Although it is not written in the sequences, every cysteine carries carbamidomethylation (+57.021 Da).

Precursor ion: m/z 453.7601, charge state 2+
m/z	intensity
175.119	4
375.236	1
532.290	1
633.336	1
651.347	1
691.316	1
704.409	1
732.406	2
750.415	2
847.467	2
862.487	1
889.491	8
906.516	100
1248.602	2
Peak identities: 175.119 = y1, 375.236 = y3, 532.290 = b4, 633.336 = b5, 651.347 = y5, 704.409 = a6, 732.406 = b6, 750.415 = y6, 906.516 = parent
Peptide: RVFETVR - high
Molecular formula: C40H67N13O11 | Monoisotopic mass: 905.5083 Da | Error: -2.9 ppm | Cleavages seen: 5 of 6

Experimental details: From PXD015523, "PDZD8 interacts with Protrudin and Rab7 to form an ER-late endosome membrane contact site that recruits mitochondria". Organism: Homo sapiens. Recorded for this sample: strain: HCT116; material: cells; treatment: DSP crosslinking; extract: immunoprecipitation, on-bead tryptic digest. The proteins were cleaved with trypsin. The mass spectrometer was Q Exactive Plus. The peak lists were processed by MaxQuant, which moves fragments of known charge to their 1+ m/z.